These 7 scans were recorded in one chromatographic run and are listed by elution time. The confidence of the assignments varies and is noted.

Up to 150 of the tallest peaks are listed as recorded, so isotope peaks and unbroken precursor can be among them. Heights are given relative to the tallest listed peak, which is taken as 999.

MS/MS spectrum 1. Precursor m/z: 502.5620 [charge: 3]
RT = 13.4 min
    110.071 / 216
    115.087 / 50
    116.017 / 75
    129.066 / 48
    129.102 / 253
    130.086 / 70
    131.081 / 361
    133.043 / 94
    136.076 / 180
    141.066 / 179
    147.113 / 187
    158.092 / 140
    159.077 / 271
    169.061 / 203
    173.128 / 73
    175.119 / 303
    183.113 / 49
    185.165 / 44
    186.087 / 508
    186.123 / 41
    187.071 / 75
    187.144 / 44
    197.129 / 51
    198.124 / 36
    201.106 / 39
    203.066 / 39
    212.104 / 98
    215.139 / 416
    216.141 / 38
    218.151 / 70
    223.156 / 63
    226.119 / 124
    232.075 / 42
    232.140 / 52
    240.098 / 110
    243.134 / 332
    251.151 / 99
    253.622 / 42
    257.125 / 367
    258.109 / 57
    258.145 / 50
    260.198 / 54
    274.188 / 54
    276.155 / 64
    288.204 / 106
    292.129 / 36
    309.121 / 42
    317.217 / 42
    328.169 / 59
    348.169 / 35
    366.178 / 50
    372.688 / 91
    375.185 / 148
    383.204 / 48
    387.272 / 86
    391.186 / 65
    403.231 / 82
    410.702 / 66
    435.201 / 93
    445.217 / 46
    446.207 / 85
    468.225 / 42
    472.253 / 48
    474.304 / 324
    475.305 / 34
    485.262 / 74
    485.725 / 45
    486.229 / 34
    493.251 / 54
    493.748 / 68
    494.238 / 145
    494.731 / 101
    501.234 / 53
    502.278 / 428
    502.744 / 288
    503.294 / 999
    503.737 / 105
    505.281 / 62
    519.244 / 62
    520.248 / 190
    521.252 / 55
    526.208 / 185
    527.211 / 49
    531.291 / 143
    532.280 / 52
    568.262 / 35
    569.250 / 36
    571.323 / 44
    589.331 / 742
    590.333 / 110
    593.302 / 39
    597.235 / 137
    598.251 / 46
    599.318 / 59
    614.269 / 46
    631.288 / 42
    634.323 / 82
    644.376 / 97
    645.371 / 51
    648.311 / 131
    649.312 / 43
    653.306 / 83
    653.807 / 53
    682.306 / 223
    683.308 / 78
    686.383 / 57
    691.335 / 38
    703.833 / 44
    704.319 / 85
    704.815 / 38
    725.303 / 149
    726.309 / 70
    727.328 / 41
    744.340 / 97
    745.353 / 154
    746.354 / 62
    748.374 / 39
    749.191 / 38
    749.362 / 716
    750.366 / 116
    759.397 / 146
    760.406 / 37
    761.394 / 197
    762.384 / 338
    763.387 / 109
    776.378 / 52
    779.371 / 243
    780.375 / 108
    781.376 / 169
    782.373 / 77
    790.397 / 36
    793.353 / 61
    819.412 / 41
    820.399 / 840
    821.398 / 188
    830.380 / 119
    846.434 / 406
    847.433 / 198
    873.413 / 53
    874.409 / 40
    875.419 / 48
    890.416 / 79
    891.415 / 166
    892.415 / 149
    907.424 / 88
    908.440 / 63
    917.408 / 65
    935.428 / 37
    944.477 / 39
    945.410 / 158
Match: HIDC[Carbamidomethyl]AQVYQN[Deamidated]EK 98%
Mods: carbamidomethylation on C4 and deamidation on N10
Error: +1.7 ppm
Matched intensity: 15%
Matched peaks: 110.071 (immonium H), 129.102 (y1-H2O), 130.086 (y1-NH3), 133.043 (immonium C(cam)), 136.076 (immonium Y), 147.113 (y1), 223.156 (a2), 251.151 (b2), 258.145 (y2-H2O), 276.155 (y2), 348.169 (b3-H2O), 366.178 (b3), 391.186 (y3), 501.234 (y4-H2O), 519.244 (y4), 526.208 (b4), 527.211 (b4 isotope), 682.306 (y5), 683.308 (y5 isotope), 725.303 (b6), 726.309 (b6 isotope), 781.376 (y6), 782.373 (y6 isotope), 891.415 (y7-H2O), 892.415 (y7-H2O isotope)

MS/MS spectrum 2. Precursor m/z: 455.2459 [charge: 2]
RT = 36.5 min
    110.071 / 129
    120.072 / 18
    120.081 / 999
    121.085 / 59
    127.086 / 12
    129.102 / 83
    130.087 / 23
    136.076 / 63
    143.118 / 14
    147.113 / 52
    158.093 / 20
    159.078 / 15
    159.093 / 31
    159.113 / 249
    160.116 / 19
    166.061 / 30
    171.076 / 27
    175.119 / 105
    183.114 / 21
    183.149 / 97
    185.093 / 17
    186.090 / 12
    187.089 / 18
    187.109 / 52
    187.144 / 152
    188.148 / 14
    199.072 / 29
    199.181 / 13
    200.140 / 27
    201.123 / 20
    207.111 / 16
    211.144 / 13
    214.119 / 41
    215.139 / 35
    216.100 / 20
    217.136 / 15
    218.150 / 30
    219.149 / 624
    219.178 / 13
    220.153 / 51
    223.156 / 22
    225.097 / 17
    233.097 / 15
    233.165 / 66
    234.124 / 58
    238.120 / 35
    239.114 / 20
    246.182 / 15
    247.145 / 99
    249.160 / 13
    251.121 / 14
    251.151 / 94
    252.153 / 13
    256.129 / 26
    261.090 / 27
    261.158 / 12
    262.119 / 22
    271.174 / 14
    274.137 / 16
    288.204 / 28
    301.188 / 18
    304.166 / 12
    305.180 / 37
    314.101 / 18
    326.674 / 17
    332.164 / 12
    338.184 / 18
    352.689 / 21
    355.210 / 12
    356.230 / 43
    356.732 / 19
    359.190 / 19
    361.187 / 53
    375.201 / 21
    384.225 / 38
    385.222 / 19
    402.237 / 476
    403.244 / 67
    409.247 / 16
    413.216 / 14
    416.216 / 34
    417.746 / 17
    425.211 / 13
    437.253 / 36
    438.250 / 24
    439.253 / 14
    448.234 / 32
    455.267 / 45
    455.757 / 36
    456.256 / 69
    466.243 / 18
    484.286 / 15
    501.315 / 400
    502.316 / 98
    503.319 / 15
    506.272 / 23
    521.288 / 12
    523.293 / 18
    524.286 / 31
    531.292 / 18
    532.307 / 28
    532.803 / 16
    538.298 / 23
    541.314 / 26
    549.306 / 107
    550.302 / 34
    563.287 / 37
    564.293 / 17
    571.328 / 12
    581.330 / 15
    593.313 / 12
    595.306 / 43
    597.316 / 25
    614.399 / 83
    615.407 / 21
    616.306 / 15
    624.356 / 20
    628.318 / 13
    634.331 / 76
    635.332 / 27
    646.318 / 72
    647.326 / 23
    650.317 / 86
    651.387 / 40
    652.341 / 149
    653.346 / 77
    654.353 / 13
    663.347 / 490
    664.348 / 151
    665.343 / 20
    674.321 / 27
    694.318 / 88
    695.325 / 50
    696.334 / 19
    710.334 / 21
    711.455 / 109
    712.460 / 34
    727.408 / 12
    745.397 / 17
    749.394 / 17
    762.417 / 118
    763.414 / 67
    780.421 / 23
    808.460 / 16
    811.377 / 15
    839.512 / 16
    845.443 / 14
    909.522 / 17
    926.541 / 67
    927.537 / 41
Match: FVNFPSAK 99%
Mods: none
Error: +1.8 ppm
Matched intensity: 48%
Termini: one end was not made by the enzyme
Matched peaks: 120.081 (immonium F), 121.085 (immonium F isotope), 129.102 (y1-H2O), 130.087 (y1-NH3), 147.113 (y1), 159.078 (internal-SA), 185.093 (internal-PS), 200.140 (y2-H2O), 201.123 (y2-NH3), 214.119 (internal-VN), 218.150 (y2), 219.149 (a2), 220.153 (a2 isotope), 234.124 (internal-NF-CO), 238.120 (internal-PSA-H2O), 247.145 (b2), 256.129 (internal-PSA), 262.119 (internal-NF), 305.180 (y3), 332.164 (internal-FPS), 361.187 (b3), 384.225 (y4-H2O), 402.237 (y4), 403.244 (y4 isotope), 531.292 (y5-H2O), 549.306 (y5), 646.318 (y6-NH3), 647.326 (y6-NH3 isotope), 663.347 (y6), 664.348 (y6 isotope), 745.397 (y7-NH3), 762.417 (y7), 763.414 (y7 isotope)

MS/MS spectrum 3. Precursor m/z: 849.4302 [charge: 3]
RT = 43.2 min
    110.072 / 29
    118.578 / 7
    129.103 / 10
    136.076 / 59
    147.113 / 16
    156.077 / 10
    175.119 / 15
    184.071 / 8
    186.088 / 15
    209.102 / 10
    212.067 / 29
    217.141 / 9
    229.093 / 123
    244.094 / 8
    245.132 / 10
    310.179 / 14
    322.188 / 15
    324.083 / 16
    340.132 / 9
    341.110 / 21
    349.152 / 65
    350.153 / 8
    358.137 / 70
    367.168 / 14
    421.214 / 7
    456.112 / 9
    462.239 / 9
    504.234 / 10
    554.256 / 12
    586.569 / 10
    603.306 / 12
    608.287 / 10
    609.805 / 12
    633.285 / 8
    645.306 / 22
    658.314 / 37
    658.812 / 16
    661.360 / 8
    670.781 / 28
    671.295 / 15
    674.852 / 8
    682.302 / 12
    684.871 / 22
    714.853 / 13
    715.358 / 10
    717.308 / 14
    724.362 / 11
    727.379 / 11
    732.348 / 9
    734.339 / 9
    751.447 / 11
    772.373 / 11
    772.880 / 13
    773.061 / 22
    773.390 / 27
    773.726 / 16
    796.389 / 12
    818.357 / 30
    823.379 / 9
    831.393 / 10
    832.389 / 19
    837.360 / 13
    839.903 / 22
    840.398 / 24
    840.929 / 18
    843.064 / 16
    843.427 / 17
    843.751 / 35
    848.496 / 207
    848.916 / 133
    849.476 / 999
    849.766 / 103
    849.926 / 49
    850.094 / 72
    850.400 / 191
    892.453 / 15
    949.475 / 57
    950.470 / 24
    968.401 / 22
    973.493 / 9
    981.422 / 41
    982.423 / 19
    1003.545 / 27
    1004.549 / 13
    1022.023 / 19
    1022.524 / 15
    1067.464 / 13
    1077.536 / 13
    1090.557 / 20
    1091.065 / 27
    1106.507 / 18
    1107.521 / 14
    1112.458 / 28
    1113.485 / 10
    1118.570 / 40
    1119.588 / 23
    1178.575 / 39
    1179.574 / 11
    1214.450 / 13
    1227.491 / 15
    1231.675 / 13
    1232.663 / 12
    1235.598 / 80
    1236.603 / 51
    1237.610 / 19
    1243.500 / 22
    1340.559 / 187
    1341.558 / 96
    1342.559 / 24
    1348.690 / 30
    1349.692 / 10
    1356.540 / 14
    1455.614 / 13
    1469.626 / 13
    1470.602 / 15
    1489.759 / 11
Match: TQHHVEAFVEHLN[Deamidated]GQVVVSASTR 90%
Mods: deamidation on N13
Error: +0.6 ppm
Matched intensity: 14%
Matched peaks: 110.072 (immonium H), 175.119 (y1), 367.168 (b3), 504.234 (b4), 603.306 (b5), 658.314 (b11^2+), 658.812 (b11^2+ isotope), 684.871 (y13^2+), 714.853 (b12^2+), 715.358 (b12^2+ isotope), 727.379 (y20^3+), 732.348 (b6), 772.373 (b13^2+), 772.880 (b13^2+ isotope), 773.061 (y21^3+), 773.390 (y21^3+ isotope), 773.726 (y21^3+ 2nd isotope), 843.427 (precursor-H2O^3+), 843.751 (precursor-NH3^3+), 1003.545 (y10), 1004.549 (y10 isotope), 1022.023 (y19^2+), 1022.524 (y19^2+ isotope), 1090.557 (y20^2+), 1091.065 (y20^2+ isotope), 1118.570 (y11), 1178.575 (b10), 1179.574 (b10 isotope), 1231.675 (y12)

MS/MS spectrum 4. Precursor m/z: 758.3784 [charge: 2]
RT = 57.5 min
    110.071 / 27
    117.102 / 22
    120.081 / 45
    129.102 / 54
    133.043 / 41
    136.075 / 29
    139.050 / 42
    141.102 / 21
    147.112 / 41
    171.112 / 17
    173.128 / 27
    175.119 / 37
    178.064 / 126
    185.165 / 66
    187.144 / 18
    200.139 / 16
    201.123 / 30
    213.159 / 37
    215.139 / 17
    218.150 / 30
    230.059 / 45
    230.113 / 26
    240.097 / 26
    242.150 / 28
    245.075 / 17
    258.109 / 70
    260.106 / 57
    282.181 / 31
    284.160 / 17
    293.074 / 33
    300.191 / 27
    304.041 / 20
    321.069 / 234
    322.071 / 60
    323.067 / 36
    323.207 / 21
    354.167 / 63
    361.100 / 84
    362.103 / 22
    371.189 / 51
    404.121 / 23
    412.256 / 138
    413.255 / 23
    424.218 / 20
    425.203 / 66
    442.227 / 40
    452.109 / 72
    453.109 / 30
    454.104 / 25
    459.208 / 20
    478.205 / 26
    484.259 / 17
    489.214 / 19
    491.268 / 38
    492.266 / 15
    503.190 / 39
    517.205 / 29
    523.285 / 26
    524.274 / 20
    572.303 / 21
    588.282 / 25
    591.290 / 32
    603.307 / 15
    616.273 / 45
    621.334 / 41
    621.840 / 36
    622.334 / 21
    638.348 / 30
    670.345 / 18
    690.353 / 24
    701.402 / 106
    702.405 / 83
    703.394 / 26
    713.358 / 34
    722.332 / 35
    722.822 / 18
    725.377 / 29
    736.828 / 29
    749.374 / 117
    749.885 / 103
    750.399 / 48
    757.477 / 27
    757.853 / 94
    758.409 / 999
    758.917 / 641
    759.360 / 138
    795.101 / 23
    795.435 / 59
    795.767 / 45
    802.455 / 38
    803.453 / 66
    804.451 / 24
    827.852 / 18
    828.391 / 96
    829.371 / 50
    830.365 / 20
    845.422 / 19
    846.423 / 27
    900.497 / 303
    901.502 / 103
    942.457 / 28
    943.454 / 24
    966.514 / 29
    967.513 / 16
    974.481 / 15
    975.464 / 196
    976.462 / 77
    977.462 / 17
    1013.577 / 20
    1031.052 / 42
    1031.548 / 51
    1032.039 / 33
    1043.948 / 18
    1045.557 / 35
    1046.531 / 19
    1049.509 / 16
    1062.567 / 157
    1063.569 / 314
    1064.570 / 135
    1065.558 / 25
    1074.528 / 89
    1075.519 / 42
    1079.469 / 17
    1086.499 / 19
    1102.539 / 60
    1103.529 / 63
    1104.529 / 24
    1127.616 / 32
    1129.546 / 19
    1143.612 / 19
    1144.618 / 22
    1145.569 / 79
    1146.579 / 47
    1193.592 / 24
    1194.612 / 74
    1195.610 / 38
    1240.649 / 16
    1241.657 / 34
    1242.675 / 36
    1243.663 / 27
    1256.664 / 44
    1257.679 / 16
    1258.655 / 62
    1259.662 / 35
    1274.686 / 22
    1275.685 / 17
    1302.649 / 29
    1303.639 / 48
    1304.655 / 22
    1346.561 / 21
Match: QELAVFCSPEPPAK 99%
Mods: none
Error: -1.1 ppm
Matched intensity: 21%
Matched peaks: 120.081 (immonium F), 129.102 (y1-H2O), 147.112 (y1), 200.139 (y2-H2O), 201.123 (y2-NH3), 218.150 (y2), 230.113 (a2), 240.097 (b2-H2O), 258.109 (b2), 354.167 (b3-NH3), 371.189 (b3), 412.256 (y4), 424.218 (b4-H2O), 425.203 (b4-NH3), 442.227 (b4), 523.285 (b5-H2O), 524.274 (b5-NH3), 621.334 (y6-NH3), 622.334 (y6-NH3 isotope), 638.348 (y6), 670.345 (b6-H2O), 725.377 (y7), 749.374 (precursor-H2O^2+), 828.391 (y8), 975.464 (b9), 976.462 (b9 isotope), 977.462 (b9 2nd isotope), 1074.528 (y10), 1086.499 (b10-H2O), 1145.569 (y11), 1146.579 (y11 isotope), 1240.649 (y12-H2O), 1258.655 (y12), 1259.662 (y12 isotope)

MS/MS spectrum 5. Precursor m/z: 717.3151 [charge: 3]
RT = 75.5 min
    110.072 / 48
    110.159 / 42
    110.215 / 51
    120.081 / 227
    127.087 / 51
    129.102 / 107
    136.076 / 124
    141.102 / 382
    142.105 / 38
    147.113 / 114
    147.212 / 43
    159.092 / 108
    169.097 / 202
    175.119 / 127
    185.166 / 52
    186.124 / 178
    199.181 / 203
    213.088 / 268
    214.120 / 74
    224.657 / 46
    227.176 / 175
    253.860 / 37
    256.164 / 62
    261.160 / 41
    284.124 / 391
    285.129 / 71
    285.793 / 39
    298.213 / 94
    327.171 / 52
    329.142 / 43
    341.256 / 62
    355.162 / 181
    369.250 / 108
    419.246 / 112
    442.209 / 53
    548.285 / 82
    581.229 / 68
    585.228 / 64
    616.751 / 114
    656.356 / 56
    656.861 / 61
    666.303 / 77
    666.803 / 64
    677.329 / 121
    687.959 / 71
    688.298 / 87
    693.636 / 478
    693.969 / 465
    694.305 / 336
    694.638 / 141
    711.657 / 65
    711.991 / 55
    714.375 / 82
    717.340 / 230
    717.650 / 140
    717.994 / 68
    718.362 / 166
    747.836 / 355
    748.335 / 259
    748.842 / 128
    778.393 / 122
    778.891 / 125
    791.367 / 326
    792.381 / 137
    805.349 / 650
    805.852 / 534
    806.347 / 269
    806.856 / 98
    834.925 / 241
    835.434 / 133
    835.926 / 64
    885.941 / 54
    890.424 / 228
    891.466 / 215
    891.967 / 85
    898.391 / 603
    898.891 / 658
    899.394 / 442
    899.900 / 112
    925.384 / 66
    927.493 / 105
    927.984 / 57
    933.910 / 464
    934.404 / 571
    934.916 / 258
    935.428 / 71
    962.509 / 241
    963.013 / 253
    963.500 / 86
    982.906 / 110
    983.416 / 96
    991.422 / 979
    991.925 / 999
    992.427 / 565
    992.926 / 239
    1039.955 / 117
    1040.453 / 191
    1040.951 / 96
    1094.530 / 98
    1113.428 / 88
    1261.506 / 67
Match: unidentified

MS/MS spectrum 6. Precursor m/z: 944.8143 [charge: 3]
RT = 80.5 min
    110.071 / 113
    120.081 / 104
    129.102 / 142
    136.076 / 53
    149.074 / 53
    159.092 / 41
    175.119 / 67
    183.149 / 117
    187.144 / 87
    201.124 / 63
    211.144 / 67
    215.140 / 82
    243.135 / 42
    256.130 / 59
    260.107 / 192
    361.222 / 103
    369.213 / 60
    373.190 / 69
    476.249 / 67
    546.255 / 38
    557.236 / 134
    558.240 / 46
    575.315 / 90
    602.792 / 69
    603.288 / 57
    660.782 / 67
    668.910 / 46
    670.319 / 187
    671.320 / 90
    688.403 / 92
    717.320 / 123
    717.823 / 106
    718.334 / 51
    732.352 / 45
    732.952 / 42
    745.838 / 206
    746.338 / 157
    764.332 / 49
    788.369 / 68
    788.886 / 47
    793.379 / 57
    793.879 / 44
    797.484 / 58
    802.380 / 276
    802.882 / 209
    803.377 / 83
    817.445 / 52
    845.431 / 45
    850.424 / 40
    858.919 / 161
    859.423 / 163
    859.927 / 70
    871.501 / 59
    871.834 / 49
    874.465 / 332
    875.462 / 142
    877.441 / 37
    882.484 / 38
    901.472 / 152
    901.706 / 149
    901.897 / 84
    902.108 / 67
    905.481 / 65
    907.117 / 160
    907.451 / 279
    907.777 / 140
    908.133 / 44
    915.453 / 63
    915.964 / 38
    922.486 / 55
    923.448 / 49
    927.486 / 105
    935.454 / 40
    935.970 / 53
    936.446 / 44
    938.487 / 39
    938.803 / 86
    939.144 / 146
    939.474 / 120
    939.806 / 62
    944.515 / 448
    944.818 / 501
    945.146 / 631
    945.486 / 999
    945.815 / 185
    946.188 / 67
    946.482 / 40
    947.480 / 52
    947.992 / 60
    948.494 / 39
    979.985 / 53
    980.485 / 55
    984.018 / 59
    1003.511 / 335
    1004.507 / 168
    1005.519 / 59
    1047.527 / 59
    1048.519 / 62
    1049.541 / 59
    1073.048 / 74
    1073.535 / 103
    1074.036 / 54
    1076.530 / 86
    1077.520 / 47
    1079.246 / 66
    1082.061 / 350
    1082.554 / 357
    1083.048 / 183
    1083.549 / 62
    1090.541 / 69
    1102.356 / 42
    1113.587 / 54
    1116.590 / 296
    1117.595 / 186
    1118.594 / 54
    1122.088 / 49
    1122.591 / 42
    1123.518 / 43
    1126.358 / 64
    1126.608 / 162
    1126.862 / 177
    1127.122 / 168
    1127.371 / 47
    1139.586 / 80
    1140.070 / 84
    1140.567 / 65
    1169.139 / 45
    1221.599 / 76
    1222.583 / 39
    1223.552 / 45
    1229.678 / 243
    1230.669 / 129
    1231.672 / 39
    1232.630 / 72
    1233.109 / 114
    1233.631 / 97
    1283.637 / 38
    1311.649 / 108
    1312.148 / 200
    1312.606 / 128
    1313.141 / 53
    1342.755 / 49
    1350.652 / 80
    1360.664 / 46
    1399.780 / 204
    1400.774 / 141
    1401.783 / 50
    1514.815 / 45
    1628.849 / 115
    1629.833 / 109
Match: LPGTWDPATHQGGN[Deamidated]GILLEGELVDVSR 95%
Mods: deamidation on N14
Error: +4.3 ppm
Matched intensity: 66%
Matched peaks: 110.071 (immonium H), 159.092 (immonium W), 175.119 (y1), 183.149 (a2), 211.144 (b2), 215.140 (internal-LE-CO), 243.135 (internal-LE), 256.130 (internal-PGT), 361.222 (y3), 369.213 (b4), 476.249 (y4), 557.236 (internal-PGTWD), 558.240 (internal-PGTWD isotope), 575.315 (y5), 602.792 (b11^2+), 670.319 (b6), 671.320 (b6 isotope), 688.403 (y6), 717.320 (b14^2+), 717.823 (b14^2+ isotope), 745.838 (b15^2+), 746.338 (b15^2+ isotope), 793.379 (b16-H2O^2+), 793.879 (b16-H2O^2+ isotope), 802.380 (b16^2+), 802.882 (b16^2+ isotope), 803.377 (b16^2+ 2nd isotope), 817.445 (y7), 858.919 (b17^2+), 859.423 (b17^2+ isotope), 859.927 (b17^2+ 2nd isotope), 874.465 (y8), 875.462 (y8 isotope), 907.117 (y26^3+), 907.451 (y26^3+ isotope), 907.777 (y26^3+ 2nd isotope), 915.453 (b18^2+), 938.487 (y18-H2O^2+), 938.803 (precursor-H2O^3+), 939.144 (precursor-H2O^3+ isotope), 939.474 (precursor-H2O^3+ 2nd isotope), 939.806 (precursor-H2O^3+ 3rd isotope), 944.818 (precursor^3+), 945.146 (precursor^3+ isotope), 945.486 (precursor^3+ 2nd isotope), 945.815 (precursor^3+ 3rd isotope), 947.480 (y18^2+), 979.985 (b19^2+), 980.485 (b19^2+ isotope), 1003.511 (y9), 1004.507 (y9 isotope), 1005.519 (y9 2nd isotope), 1048.519 (a10), 1073.048 (y21-H2O^2+), 1073.535 (y21-NH3^2+), 1074.036 (y21-NH3^2+ isotope), 1076.530 (b10), 1082.061 (y21^2+), 1082.554 (y21^2+ isotope), 1083.048 (y21^2+ 2nd isotope), 1083.549 (y21^2+ 3rd isotope), 1116.590 (y10), 1117.595 (y10 isotope), 1118.594 (y10 2nd isotope), 1139.586 (y22^2+), 1229.678 (y11), 1232.630 (y23^2+), 1311.649 (y25^2+), 1312.148 (y25^2+ isotope), 1342.755 (y12), 1399.780 (y13), 1400.774 (y13 isotope), 1401.783 (y13 2nd isotope), 1514.815 (y14), 1628.849 (y16)

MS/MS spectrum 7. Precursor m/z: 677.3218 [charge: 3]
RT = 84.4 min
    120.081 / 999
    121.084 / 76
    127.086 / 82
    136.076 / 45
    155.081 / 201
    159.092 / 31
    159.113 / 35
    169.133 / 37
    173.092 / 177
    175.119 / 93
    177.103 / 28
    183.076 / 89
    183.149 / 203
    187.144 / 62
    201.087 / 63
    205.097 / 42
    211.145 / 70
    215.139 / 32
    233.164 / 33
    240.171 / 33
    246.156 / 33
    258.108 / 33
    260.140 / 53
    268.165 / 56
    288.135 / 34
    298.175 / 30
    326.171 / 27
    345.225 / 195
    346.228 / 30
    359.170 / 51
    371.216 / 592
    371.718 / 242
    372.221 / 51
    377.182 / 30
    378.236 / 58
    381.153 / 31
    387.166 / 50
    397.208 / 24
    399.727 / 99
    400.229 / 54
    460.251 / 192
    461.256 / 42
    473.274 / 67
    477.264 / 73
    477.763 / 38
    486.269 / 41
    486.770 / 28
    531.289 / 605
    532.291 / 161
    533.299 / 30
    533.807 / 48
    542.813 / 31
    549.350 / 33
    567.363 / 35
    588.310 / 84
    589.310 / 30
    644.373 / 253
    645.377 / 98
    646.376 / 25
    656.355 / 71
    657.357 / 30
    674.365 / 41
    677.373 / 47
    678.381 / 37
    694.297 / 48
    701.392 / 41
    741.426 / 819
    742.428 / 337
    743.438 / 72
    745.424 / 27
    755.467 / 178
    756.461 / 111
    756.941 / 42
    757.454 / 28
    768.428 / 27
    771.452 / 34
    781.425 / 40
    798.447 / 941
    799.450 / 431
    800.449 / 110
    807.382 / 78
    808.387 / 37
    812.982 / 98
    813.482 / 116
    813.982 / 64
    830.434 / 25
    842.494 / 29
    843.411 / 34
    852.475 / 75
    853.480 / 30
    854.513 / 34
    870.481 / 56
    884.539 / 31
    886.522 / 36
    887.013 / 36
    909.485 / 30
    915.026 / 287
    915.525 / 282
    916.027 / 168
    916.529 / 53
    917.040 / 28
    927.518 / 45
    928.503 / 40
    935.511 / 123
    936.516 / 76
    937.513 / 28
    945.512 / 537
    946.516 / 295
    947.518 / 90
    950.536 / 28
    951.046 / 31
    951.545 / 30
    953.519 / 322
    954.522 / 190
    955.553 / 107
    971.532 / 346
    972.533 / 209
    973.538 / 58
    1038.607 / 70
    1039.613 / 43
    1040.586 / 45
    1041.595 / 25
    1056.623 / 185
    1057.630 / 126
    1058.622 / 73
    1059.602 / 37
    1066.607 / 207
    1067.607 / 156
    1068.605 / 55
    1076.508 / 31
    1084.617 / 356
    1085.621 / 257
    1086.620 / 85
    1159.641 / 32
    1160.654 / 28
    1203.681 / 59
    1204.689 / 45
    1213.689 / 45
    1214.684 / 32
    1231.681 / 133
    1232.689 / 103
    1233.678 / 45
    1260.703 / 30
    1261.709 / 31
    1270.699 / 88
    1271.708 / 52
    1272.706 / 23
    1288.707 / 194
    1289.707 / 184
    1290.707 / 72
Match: DHQPCIIFMDEIDAIGGR 90%
Mods: none
Error: +1.9 ppm
Matched intensity: 10%
Matched peaks: 120.081 (immonium F), 121.084 (immonium F isotope), 175.119 (y1), 381.153 (b3), 473.274 (y5), 588.310 (y6), 589.310 (y6 isotope), 694.297 (b6), 701.392 (y7), 807.382 (b7), 808.387 (b7 isotope), 830.434 (y8), 1076.508 (y10)

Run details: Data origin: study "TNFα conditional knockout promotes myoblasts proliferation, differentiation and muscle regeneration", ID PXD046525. Sample source (organism): Mus musculus. Enzymatic digestion was performed using trypsin. Fragment spectra were generated by HCD and measured on Orbitrap Exploris 480.